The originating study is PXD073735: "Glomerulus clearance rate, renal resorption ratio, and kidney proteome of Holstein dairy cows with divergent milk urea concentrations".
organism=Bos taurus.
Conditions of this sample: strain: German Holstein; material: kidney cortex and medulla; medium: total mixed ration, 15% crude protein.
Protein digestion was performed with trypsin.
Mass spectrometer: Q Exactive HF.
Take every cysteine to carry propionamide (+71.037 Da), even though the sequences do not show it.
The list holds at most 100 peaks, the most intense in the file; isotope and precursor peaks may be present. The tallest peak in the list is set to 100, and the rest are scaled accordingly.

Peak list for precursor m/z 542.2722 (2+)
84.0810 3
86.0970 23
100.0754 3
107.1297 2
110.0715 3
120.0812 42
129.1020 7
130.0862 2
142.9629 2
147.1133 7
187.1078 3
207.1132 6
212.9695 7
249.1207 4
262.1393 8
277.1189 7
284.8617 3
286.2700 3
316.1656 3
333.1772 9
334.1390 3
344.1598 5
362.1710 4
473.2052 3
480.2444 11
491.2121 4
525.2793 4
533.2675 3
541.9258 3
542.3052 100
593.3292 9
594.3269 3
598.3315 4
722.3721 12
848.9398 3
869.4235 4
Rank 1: ITM(+15.99)ELFSNI (99%)
PTMs: oxidation on M3 | Formula: C48H78N10O16S | Precursor error: -1.8 ppm | Intensity explained: 40% | Bond coverage: 4 of 8 | Species: Bos taurus | Measured neutral mass: 1082.530 Da | Specificity: one end was not made by the enzyme | Residues whose order the peaks leave open: I1-M3, S7-I9
Peaks accounted for:
imm(L/I): 86.0970
imm(F): 120.0812
y3: 333.1772
b3-H2O: 344.1598
b3: 362.1710
b4-H2O: 473.2052
y4: 480.2444
b4: 491.2121
precursor-H2O^2: 533.2675
y5: 593.3292
y5+i: 594.3269
y6: 722.3721